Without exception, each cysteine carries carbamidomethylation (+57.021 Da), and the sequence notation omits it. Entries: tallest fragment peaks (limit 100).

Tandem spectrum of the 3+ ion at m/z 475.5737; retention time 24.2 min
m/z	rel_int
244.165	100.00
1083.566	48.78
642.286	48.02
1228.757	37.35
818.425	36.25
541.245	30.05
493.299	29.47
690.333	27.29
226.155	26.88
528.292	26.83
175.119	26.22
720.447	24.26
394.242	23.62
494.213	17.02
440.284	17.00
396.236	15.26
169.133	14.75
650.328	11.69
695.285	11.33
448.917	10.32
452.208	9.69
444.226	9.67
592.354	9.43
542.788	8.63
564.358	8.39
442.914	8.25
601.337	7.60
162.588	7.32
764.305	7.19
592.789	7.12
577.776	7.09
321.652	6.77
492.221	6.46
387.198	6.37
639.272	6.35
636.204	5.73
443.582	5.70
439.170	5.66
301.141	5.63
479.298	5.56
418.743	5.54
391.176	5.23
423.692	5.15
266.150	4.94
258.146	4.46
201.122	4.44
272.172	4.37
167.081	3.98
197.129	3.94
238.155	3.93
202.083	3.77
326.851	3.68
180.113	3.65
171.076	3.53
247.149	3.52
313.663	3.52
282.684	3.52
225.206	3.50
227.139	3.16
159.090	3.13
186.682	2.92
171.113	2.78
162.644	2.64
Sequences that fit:
  GLRS[Phospho]PVKS[Phospho]PVPK (0.99)
Molecular formula: C57H103N17O21P2
Theoretical neutral mass: 1423.6990 Da
Precursor mass error: +0.2 ppm
Cleavages seen: 6 of 11
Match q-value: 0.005
Protein: PDZ and LIM domain protein 4 (LOC113063913, A0A6P6M082)
Residues: 242-253
Precursor neutral mass: 1423.699 Da
What each peak is: y2 244.17; y4 440.28; b2 171.11; b4 494.21; b6 690.33; b7 818.43; y2-H2O 226.16; y2-NH3 227.14; y9-NH3²⁺ 541.25; b4-H3PO4 396.24; b5-H3PO4²⁺ 247.15; b6-H3PO4 592.35; b7-H3PO4 720.45; b8-H3PO4²⁺ 444.23; b10-H3PO4 1083.57; parent-H3PO4³⁺ 442.91; int PV-CO 169.13; int PV 197.13; int S[Phospho]PVK 492.22

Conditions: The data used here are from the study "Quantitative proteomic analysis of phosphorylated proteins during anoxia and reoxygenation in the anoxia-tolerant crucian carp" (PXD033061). Species sampled: Carassius carassius. Experimental condition: material: brain; extract: phosphopeptides (TiO2 enrichment). Protein digestion was performed with trypsin. These spectra were measured on Q Exactive.